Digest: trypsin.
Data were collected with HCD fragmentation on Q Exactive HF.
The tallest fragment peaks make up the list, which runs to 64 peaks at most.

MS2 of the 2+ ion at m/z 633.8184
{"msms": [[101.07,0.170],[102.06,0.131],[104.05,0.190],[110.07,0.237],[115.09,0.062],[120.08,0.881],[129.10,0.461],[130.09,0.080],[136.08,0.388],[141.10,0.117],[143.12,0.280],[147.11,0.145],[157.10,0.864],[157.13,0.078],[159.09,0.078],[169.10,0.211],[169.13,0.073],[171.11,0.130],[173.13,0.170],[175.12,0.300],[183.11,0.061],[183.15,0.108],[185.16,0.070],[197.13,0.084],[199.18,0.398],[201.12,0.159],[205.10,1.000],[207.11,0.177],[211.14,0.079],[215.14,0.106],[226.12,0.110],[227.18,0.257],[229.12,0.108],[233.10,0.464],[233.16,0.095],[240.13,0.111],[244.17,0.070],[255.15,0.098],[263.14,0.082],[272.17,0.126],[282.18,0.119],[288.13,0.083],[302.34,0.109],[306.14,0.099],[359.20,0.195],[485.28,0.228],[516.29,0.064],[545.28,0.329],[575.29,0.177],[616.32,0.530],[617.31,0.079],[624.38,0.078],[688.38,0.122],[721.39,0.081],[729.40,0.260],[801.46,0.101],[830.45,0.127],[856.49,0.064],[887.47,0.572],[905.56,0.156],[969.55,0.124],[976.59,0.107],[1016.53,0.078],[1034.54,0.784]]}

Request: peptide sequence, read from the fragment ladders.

The precursor is at m/z 633.8184, its charge is 2+, and its neutral mass is 1265.622 Da.

y series read C-terminus first; origin at water plus a proton (19.018):
y1 175.12: +156.10 = R
y2 272.17: +97.05 = P
y3 359.20: +87.03 = S
y4 545.28: +186.08 = W
y5 616.32: +71.04 = A
y6 729.40: +113.08 = L/I
y7 830.45: +101.05 = T
y8 887.47: +57.02 = G
y9 1034.54: +147.07 = F
Beyond the last y ion, up to the whole peptide (MH+): 232.09 = a gap that could be M + T

These steps get as far as [232.09]FGTLAWSPR, leaving the gaps open. Mass does not tell L from I, so L stands for either.

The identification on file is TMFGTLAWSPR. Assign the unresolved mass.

TM weighs 232.088, for the gap of 232.09.
The whole peptide comes to 1265.623 Da, against 1265.622 measured.

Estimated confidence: 99%
Peak annotations: 175.12 -> y1 +R, 272.17 -> y2 +P, 359.20 -> y3 +S, 545.28 -> y4 +W, 616.32 -> y5 +A, 729.40 -> y6 +L, 830.45 -> y7 +T, 887.47 -> y8 +G, 1034.54 -> y9 +F, 233.10 -> b2 +TM, 255.15 -> y2-NH3, 1016.53 -> y9-H2O, 205.10 -> a2, 197.13 -> int(TL-H2O), 215.14 -> int(TL), 288.13 -> int(FGT-H2O), 306.14 -> int(FGT), 104.05 -> immonium M, 120.08 -> immonium F, 159.09 -> immonium W